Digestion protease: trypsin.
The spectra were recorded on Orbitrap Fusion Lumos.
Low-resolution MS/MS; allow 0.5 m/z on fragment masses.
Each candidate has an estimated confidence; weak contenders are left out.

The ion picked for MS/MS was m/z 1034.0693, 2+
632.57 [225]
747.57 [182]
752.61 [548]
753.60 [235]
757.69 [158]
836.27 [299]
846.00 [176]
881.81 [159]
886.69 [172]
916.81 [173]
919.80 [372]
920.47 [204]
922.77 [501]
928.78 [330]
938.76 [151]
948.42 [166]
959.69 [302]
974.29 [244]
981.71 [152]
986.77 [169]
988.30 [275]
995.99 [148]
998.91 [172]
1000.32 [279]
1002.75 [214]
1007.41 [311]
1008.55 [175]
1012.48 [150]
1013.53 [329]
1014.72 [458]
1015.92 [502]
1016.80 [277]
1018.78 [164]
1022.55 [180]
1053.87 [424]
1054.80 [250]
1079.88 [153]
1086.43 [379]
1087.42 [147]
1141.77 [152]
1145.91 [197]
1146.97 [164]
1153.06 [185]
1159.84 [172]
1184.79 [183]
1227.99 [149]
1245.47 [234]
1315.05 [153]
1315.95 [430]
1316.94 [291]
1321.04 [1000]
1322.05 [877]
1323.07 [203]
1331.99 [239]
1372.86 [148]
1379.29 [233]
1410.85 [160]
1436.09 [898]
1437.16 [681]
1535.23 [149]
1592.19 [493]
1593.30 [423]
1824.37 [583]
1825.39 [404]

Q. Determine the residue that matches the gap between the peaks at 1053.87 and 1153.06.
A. Delta = 99.19; match: valine (V) (residue mass 99.07).

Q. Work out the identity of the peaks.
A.
752.61: y8
922.77: y10
1053.87: y11
1153.06: y12
1321.04: y14
1436.09: y15
1535.23: y16
1592.19: y17
881.81: y19^2+
632.57: b7
747.57: b8
1014.72: b11
1145.91: b12
1315.95: b14
1372.86: b15
1184.79: b13-H2O
986.77: a11
753.60: y8 isotope
1054.80: y11 isotope
1146.97: b12 isotope
1316.94: b14 isotope
1322.05: y14 isotope
1437.16: y15 isotope
1593.30: y17 isotope

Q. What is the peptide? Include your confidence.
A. SFAAVGVDPAVMGIGPAVAIPK
Confidence: almost certain, 99%
Alternatives: none

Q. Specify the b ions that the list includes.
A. b7, b8, b11, b12, b14 and b15.